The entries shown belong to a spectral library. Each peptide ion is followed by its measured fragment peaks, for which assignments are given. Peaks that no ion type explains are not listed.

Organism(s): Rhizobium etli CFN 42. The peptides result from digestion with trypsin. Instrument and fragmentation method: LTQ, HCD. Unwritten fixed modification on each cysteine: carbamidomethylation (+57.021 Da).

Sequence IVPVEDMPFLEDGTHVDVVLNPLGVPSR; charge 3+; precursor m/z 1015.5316
110.072 78 imm(H)
169.134 999 internal VP-CO
175.120 52 y1
185.166 521 a2
197.129 575 internal VP
213.161 209 b2
217.135 47 internal PF-CO
245.078 50 internal ED
245.130 71 internal PF
326.173 373 internal PVE
342.179 66 y3-NH3
344.148 74 internal VED
358.214 46 internal PFL
359.205 544 y3
376.119 42 internal EDM
441.200 937 internal PVED
458.275 65 y4
487.257 63 internal PFLE
515.296 191 y5
572.241 327 internal PVEDM
602.285 141 internal PFLED
628.381 44 y6
725.434 720 y7
751.432 62 y14²⁺
830.467 88 y16²⁺
839.478 424 y8
887.982 63 y17²⁺
944.818 135 y26³⁺
952.569 349 y9
1009.045 93 y19²⁺
1051.632 298 y10
1082.579 67 y20²⁺
1122.101 67 y21-H2O²⁺
1122.601 118 y21-NH3²⁺
1131.106 915 y21²⁺
1150.701 199 y11
1196.627 206 y22²⁺
1254.142 144 y23²⁺
1265.729 423 y12
1309.655 125 y24-H2O²⁺
1318.664 262 y24²⁺
1364.798 200 y13
1368.197 76 y25²⁺
1416.723 130 y26²⁺
1501.858 120 y14
1659.926 113 y16
1774.955 47 y17
1904.003 47 y18
Estimated probability: 0.99

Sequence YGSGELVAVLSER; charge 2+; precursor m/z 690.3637
136.076 386 imm(Y)
145.060 59 internal GS
175.119 294 y1
187.072 84 internal GE
193.097 59 a2
221.093 219 b2
274.104 103 internal SGE
300.155 59 internal GEL
308.125 97 b3
331.126 84 internal GSGE
387.188 66 internal SGEL
391.195 203 y3
466.193 81 a5
476.179 112 b5-H2O
494.189 100 b5
504.279 310 y4
579.278 54 a6
589.262 64 b6-H2O
603.347 268 y5
607.276 62 b6
674.385 999 y6
681.361 58 parent-H2O²⁺
681.861 65 parent-H2O²⁺ isotope
773.453 908 y7
886.538 666 y8
1015.580 203 y9
1072.602 296 y10
1159.635 215 y11
1216.654 241 y12
Estimated probability: 0.99

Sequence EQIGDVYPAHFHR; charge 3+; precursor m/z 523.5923
136.076 138 imm(Y)
175.120 131 y1
240.099 323 b2-H2O
241.083 51 b2-NH3
258.109 165 b2
272.125 192 internal GDV
286.141 131 internal IGD
298.657 70 y4²⁺
312.179 53 y2
334.176 26 y5²⁺
353.183 45 b3-H2O
382.702 455 y6²⁺
385.209 32 internal IGDV
435.189 42 internal GDVY
459.244 89 y3
464.234 267 y7²⁺
513.769 83 y8²⁺
514.270 95 y8²⁺ isotope
571.282 70 y9²⁺
596.307 110 y4
599.793 374 y10²⁺
656.335 115 y11²⁺
667.345 93 y5
747.371 28 y6-NH3
764.398 999 y6
927.461 182 y7
Estimated probability: 0.99

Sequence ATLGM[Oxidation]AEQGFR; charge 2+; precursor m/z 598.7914
145.098 171 a2
155.082 67 b2-H2O
173.092 200 b2
175.119 327 y1
268.166 236 b3-H2O
318.149 77 internal LGM[Oxidation]
322.189 57 y2
343.197 63 b4
379.210 168 y3
424.208 57 y8-CH4SO²⁺
427.696 57 y7²⁺
456.208 56 y8²⁺
480.749 128 y9-CH4SO²⁺
507.269 263 y4
512.749 111 y9²⁺
566.792 110 parent-CH4SO²⁺
636.312 315 y5
707.348 674 y6
790.385 143 y7-CH4SO
847.407 641 y8-CH4SO
854.384 229 y7
911.406 999 y8
960.491 201 y9-CH4SO
1024.490 245 y9
Estimated probability: 0.99

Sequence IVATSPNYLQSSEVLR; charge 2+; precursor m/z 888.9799
173.092 28 internal AT
175.119 96 y1
185.165 262 a2
212.103 59 internal PN
213.160 278 b2
284.197 135 b3
288.204 34 y2
367.234 42 b4-H2O
375.167 61 internal PNY
385.246 31 b4
387.272 38 y3
400.184 43 internal TSPN
454.267 75 b5-H2O
603.349 43 y5
644.833 27 y11-NH3²⁺
653.345 169 y11²⁺
688.352 30 y12-NH3²⁺
690.379 155 y6
696.861 44 y12²⁺
801.415 27 y7-NH3
818.438 229 y7
931.522 231 y8
1094.586 161 y9
1208.626 112 y10
1288.657 50 y11-NH3
1305.682 999 y11
1392.715 328 y12
1493.763 160 y13
1564.798 207 y14
Estimated probability: 0.99